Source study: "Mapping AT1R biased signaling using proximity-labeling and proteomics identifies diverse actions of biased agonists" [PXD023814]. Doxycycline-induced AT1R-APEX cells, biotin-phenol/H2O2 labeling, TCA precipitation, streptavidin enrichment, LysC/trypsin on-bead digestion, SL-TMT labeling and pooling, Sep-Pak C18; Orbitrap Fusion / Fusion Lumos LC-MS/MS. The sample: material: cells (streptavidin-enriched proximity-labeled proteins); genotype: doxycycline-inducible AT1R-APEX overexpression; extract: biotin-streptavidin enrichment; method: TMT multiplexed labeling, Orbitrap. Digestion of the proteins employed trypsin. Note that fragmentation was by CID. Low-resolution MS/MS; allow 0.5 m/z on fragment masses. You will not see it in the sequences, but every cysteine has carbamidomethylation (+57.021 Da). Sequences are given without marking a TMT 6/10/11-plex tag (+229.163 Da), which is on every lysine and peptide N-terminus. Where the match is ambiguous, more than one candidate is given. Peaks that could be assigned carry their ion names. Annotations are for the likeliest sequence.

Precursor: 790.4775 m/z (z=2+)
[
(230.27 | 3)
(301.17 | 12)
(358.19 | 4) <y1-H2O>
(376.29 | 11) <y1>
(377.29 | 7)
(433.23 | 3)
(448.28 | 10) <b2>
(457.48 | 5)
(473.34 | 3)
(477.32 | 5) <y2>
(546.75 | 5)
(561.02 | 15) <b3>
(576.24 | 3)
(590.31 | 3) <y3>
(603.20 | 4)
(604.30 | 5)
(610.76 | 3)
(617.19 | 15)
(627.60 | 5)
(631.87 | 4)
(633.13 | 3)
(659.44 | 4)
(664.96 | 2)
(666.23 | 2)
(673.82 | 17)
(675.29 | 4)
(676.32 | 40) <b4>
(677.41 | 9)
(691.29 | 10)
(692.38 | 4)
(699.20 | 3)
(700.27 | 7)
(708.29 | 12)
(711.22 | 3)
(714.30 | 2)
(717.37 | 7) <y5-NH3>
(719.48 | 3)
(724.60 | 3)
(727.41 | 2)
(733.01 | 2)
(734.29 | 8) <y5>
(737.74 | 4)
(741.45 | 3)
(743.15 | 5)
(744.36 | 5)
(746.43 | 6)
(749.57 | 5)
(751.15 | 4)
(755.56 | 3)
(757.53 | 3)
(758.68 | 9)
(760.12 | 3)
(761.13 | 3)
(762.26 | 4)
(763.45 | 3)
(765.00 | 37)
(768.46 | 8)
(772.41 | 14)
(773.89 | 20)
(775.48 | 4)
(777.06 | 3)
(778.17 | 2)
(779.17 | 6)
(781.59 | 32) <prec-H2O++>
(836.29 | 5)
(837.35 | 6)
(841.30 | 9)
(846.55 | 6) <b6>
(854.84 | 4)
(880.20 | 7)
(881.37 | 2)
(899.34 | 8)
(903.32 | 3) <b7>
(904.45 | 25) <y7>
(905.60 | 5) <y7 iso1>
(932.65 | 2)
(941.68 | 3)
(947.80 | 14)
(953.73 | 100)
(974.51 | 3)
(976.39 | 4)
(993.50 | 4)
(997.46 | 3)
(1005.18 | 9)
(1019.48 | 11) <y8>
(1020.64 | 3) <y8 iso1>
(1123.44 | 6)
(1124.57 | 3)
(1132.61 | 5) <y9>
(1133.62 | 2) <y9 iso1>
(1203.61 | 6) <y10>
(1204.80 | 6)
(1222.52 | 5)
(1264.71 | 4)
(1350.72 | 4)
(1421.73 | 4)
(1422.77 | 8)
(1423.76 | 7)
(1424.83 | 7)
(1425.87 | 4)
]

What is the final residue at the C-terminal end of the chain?
Lysine, symbol K.

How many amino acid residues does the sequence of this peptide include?
Residue count: 11.

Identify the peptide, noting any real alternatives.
{"FAIDIGGSLTK": "99%"}

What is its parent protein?
4'-phosphopantetheine phosphatase (PANK4, Q9NVE7), residues 37 to 47.